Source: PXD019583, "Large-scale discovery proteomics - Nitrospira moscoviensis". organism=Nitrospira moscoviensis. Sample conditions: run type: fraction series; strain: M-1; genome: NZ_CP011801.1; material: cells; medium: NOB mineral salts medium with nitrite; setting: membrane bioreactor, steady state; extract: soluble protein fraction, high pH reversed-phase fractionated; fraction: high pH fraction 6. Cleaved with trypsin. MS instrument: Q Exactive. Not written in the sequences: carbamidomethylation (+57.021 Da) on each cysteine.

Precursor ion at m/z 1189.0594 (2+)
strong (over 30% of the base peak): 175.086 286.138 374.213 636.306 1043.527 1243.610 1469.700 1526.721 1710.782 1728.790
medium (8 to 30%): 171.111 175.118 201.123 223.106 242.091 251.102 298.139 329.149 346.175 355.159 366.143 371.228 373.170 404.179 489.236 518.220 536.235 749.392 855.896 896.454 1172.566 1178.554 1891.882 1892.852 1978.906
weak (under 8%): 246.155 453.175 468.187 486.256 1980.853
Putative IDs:
1. LGDISYW[+15.9949]GPEAEFFIFDQAR: 0.90
Modified residues: oxidation on W7 | Chemical formula: C112H153N25O33 | Observed mass: 2376.104 Da | Order taken from the database: L1-G2, P9-E10
Peak annotations: 171.111 (b2) | 175.118 (y1) | 201.123 (IS internal) | 223.106 (SY-CO internal) | 246.155 (y2) | 251.102 (SY internal) | 286.138 (b3) | 298.139 (PEA internal) | 355.159 (GPEA internal) | 366.143 (YW[+15.9949] internal) | 373.170 (GDIS internal) | 374.213 (y3) | 453.175 (SYW[+15.9949] internal) | 486.256 (b5) | 489.236 (y4) | 636.306 (y5) | 749.392 (y6) | 855.896 (y14-H2O²⁺) | 896.454 (y7) | 1043.527 (y8) | 1172.566 (y9) | 1243.610 (y10) | 1469.700 (y12) | 1526.721 (y13) | 1710.782 (y14-H2O) | 1728.790 (y14) | 1978.906 (y16)